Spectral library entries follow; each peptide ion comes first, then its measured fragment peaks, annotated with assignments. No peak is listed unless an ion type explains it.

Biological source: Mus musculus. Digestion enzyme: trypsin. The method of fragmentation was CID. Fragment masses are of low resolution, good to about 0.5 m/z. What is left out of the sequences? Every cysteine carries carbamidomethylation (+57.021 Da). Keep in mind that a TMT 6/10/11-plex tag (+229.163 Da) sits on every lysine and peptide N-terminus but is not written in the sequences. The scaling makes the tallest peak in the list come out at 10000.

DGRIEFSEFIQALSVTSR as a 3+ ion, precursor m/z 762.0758
812.1 10000 b12++
776.6 9946 b11++
656.0 9507 b9++
712.5 9424 b10++
970.8 6802 y17++
861.2 5518 y8+
733.2 5132 y7+
868.6 4873 b13++
582.7 4292 b8++
662.2 3740 y6+
862.3 3511 y8+ iso1
549.1 3374 y5+
912.3 2649 b14++
400.8 2377 b5++
974.2 1702 y9+
1121.3 1681 y10+
663.2 1454 y6+ iso1
345.2 1388 b1+
550.2 1355 y5+ iso1
1012.0 673 b16++
363.1 654 y3+
517.7 646 b7++
Certainty: firm, 99%

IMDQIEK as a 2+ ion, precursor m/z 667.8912
589.2 10000 b3+
746.3 6812 y4+
659.0 3962 p-H2O++
992.4 3594 y6+
376.2 2112 y1+
959.3 2059 b6+
861.3 1725 y5+
343.3 1678 b1+
505.3 1401 y2+
728.3 1263 y4-H2O+
618.3 1071 y3+
830.3 1049 b5+
717.1 1028 b4+
474.1 998 b2+
315.2 852 a1+
590.2 776 b3+ iso1
747.3 635 y4+ iso1
718.2 252 b4+ iso1
813.4 204 b5-NH3+
960.5 197 b6+ iso1
862.2 192 y5+ iso1
377.3 192 y1+ iso1
Certainty: firm, 99%

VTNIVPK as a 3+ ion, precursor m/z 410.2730
378.8 10000 b5++
473.2 4294 y2+
237.1 1719 y2++
474.2 647 y2+ iso1
756.3 600 b5+
657.3 482 b4+
329.1 160 b1+
757.3 125 b5+ iso1
Certainty: good, 95%

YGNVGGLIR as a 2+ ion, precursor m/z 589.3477
580.5 10000 p-H2O++
890.4 5035 b7+
1003.3 4155 b8+
564.3 4146 b3+
777.1 3264 b6+
785.3 3007 y8+
175.1 1076 y1+
393.1 986 b1+
515.2 941 y5+
663.1 906 b4+
546.1 713 b3-H2O+
614.3 596 y6+
1004.3 553 b8+ iso1
711.3 464 y7-NH3+
Certainty: firm, 99%

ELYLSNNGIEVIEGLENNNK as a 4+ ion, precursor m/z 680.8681
744.5 10000 y11++
617.4 7131 b9++ or b3-H2O+
560.9 4289 b8++
509.4 2695 y7++
573.9 2452 y8++
748.2 1688 b4+
731.8 1678 b11++
852.7 1612 b13++
670.9 1357 y10-H2O++
376.2 1268 y1+
635.2 1120 b3+
788.2 1034 b12++
749.3 928 b4+ iso1
490.2 900 y2+
636.2 398 b3+ iso1
Certainty: firm, 99%

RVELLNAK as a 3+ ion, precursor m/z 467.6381
461.8 10000 p-H2O+++
561.2 6191 y3+
477.7 5791 b6++
307.7 5424 b3++
447.2 4600 y2+
376.2 4408 y1+
420.7 3494 b5++
364.2 2785 b4++
597.1 1577 b3-NH3+
449.6 1445 y6-H2O++
544.2 1383 y3-NH3+
458.7 1176 y6++
429.2 1170 y2-H2O+
674.1 1152 y4+
787.3 1148 y5+
562.3 1046 y3+ iso1
377.3 710 y1+ iso1
598.3 705 b3-NH3+ iso1
448.2 589 y2+ iso1
727.4 561 b4+
545.2 375 y3-NH3+ iso1
1025.4 292 b7+
675.2 269 y4+ iso1
Certainty: firm, 99%